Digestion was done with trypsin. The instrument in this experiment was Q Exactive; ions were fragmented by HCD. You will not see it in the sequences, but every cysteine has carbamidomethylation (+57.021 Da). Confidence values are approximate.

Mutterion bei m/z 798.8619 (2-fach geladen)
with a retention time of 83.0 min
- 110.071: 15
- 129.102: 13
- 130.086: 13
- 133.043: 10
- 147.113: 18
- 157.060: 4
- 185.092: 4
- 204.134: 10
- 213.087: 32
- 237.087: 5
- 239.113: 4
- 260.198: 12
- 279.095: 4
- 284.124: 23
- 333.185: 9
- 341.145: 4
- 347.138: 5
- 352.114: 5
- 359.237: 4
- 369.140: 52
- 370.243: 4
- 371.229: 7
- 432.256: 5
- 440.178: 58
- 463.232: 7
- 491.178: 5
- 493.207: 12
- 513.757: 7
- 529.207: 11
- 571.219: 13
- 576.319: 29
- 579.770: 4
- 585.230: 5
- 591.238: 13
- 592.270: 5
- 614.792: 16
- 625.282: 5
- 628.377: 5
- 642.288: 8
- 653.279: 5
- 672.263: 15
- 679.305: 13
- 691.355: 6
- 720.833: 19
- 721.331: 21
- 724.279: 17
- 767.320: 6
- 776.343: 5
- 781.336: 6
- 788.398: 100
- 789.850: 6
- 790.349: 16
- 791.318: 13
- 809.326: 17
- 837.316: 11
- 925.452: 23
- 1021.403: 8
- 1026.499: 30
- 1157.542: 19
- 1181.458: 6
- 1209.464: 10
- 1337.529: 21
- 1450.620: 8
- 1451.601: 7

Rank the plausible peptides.
[+27.9949]-QPDAMTHPDGMQIK
Estimated probability: 90%
Other contenders: none close

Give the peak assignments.
- y7, 788.398
- b4, 440.178
- b3, 369.140
- internal-PD, 213.087
- y9, 1026.499
- y5, 576.319
- y8, 925.452
- internal-PDA, 284.124
- y13 2+ isotope, 721.331
- b12, 1337.529
- y10, 1157.542
- y13 2+, 720.833
- y1, 147.113
- b7, 809.326
- y11 2+, 614.792
- precursor-NH3 2+, 790.349
- imm(H), 110.071
- b6, 672.263
- b5, 571.219
- y1-H2O, 129.102
- b7-H2O, 791.318
- y1-NH3, 130.086
- y2, 260.198
- internal-PDGMQ, 529.207
- b11, 1209.464
- internal-PDGMQI, 642.288
- b9, 1021.403
- b13, 1450.620
- y9 2+, 513.757
- y8 2+, 463.232
- y3-NH3, 371.229
- a7, 781.336
- precursor-H2O 2+, 789.850
- y6, 691.355
- b2-NH3, 237.087
- b3-NH3, 352.114
- internal-PD-CO, 185.092
- b1, 157.060
- internal-TH, 239.113
- a3, 341.145
- y3-H2O, 370.243

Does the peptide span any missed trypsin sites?
None.